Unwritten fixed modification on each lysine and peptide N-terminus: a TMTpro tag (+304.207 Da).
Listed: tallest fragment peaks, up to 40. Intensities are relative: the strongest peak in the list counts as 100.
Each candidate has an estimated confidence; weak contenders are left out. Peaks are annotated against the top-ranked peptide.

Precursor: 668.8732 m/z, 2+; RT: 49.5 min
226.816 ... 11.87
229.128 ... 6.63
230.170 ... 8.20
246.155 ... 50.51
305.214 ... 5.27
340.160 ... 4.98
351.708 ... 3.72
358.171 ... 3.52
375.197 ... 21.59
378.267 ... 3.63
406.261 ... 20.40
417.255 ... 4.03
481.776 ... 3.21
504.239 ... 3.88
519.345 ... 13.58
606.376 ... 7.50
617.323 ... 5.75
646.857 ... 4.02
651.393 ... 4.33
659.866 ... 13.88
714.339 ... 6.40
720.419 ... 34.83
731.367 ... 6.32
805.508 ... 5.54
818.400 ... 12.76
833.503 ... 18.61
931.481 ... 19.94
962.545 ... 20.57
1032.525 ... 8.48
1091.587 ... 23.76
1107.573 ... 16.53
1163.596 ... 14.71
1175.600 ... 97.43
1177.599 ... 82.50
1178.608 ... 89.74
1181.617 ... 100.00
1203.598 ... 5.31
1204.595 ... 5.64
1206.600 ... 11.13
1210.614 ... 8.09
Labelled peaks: y(2) at 246.155; y(3) at 375.197; y(4) at 504.239; y(5) at 617.323; y(6) at 731.367; y(7) at 818.400; y(8) at 931.481; b(1) at 406.261; b(2) at 519.345; b(3) at 606.376; b(4) at 720.419; b(5) at 833.503; b(6) at 962.545; b(7) at 1091.587; y(2)-NH3 at 229.128; y(3)-NH3 at 358.171; y(6)-NH3 at 714.339; a(1) at 378.267; a(5) at 805.508; p-H2O++ at 659.866; tag ion at 305.214
Putative IDs:
1. TISNLEEAR (99%)
Mass error: -0.0 ppm
Precursor neutral mass: 1335.732 Da
Order not fixed by the main ion series: A8-R9

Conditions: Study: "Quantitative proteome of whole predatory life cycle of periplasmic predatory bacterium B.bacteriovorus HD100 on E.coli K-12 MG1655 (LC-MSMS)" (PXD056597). Derived from Bdellovibrio bacteriovorus HD100. Experimental condition: strain: HD100 and K-12 MG1655; material: cell pellet; genotype: wild type; medium: Ca/HEPES buffer. Proteins were proteolysed with trypsin. Instrument used: Orbitrap Fusion Lumos.